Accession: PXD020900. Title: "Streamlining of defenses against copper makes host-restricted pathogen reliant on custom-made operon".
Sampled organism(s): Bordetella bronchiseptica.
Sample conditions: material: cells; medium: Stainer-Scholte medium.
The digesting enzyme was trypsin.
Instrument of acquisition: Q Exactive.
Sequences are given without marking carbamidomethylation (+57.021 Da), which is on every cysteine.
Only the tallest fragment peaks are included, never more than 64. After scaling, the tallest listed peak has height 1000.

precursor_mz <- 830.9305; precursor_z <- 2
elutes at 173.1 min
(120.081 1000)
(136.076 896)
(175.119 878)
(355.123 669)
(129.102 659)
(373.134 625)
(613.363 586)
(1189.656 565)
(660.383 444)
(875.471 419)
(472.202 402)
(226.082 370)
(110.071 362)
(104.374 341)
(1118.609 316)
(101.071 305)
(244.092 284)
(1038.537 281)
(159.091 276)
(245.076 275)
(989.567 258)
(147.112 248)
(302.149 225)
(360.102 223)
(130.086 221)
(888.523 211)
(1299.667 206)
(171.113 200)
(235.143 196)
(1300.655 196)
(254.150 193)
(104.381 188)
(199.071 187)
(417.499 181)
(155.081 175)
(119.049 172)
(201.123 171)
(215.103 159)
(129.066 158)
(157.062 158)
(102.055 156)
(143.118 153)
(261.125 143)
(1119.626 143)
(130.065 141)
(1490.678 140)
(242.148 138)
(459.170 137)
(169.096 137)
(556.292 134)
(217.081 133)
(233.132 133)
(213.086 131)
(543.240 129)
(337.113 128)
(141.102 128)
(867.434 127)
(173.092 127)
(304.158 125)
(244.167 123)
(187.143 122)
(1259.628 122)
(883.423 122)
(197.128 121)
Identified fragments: 175.12 is y1 +R | 304.16 is y2 +E | 613.36 is y5 +PLV | 888.52 is y7 +FK | 989.57 is y8 +T | 1118.61 is y9 +E | 1189.66 is y10 +A | 157.06 is b1 +[Formyl]-Q | 244.09 is b2 +S | 373.13 is b3 +E | 472.20 is b4 +V | 543.24 is b5 +A | 226.08 is b2-H2O | 355.12 is b3-H2O | 129.07 is a1 | 101.07 is imm(Q) | 102.06 is imm(E) | 120.08 is imm(F)
Rank 1: [Formyl]-QSEVAETFKPLVER (0.90)
Molecular formula: C73H117N19O25
Calculated mass: 1659.8468 Da
Mass error: -0.2 ppm
Intensity explained: 42%
Cleavages seen: 10 of 13
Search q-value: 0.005
Taxon: Bordetella bronchiseptica